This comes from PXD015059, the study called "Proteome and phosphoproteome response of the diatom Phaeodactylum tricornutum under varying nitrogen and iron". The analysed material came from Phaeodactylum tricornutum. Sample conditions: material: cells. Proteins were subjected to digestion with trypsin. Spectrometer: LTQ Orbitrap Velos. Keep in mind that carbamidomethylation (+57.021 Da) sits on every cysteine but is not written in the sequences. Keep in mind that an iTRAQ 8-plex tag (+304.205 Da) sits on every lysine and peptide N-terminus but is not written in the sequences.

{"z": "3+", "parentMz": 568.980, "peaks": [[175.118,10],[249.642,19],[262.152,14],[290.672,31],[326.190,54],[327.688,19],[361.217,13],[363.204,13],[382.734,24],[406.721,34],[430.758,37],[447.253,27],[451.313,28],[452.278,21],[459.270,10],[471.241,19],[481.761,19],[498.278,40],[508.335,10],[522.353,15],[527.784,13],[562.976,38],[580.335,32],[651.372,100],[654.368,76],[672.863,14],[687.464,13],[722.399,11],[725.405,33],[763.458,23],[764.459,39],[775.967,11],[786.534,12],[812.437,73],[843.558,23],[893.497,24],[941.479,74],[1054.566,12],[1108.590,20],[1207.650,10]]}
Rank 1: FQALESAGVHVSR - 0.99
Mods: only the fixed ones | Molecular formula: C68[13C]7H121N22[15N]O22 | Calculated monoisotopic mass: 1703.9262 Da | Matched intensity: 70% | Cleavages seen: 12 of 12 | Organism: Phaeodactylum tricornutum | Precursor neutral mass: 1703.918 Da | Stretches of unproven order: none
Fragment annotation: y1 at 175.118, y4(2+) at 249.642, y2 at 262.152, y6(2+) at 327.688, y3 at 361.217, y7(2+) at 363.204, y8(2+) at 406.721, b1 at 452.278, y9(2+) at 471.241, y4 at 498.278, y10(2+) at 527.784, precursor-18(3+) at 562.976, b2 at 580.335, b3 at 651.372, y6 at 654.368, b10(2+) at 672.863, b11(2+) at 722.399, y7 at 725.405, b4 at 764.459, y8 at 812.437, b5 at 893.497, y9 at 941.479, y10 at 1054.566, b8 at 1108.590, b9 at 1207.650